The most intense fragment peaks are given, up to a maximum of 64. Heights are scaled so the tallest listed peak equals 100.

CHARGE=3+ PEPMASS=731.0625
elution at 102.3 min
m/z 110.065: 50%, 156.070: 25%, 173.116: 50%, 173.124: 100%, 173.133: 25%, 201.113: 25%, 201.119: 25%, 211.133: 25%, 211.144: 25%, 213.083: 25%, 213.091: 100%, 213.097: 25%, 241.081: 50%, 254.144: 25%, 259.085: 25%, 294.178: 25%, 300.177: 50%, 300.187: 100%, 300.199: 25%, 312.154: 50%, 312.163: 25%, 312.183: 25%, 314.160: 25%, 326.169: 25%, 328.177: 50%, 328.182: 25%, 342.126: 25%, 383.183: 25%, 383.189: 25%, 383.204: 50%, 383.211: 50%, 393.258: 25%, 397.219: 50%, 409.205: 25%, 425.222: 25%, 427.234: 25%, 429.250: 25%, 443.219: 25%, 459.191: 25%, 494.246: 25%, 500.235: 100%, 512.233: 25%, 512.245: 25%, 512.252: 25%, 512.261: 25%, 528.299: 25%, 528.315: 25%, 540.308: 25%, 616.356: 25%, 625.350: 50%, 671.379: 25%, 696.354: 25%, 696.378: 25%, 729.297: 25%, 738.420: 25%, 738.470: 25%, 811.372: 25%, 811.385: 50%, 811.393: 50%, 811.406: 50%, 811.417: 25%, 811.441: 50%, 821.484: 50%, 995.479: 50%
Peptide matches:
- TVVLDPITVEEAIDALEAVGH (prob. 99%)
Calculated mass: 2190.1420 Da
Error: +10.8 ppm
Cleavages seen: 10 of 20
Protein: Sigma 54 modulation/S30EA ribosomal protein C-terminal domain-containing protein (CHLRE_05g237450v5, A0A2K3DSW0)
Protein positions: 232-252
Cleavage: one end was not made by the enzyme
Matched peaks: y2 +GH (213.097); y3 +V (312.163); y4 +A (383.204); y5 +E (512.245); y7 +AL (696.378); y8 +D (811.393); b2 +TV (201.119); b3 +V (300.187); b5 +LD (528.299); b6 +P (625.350); b8-18 (821.484)

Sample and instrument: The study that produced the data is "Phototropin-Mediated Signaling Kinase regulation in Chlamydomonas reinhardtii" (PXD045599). Source organism: Chlamydomonas reinhardtii. The proteins had been digested by trypsin. MS instrument: TripleTOF 5600.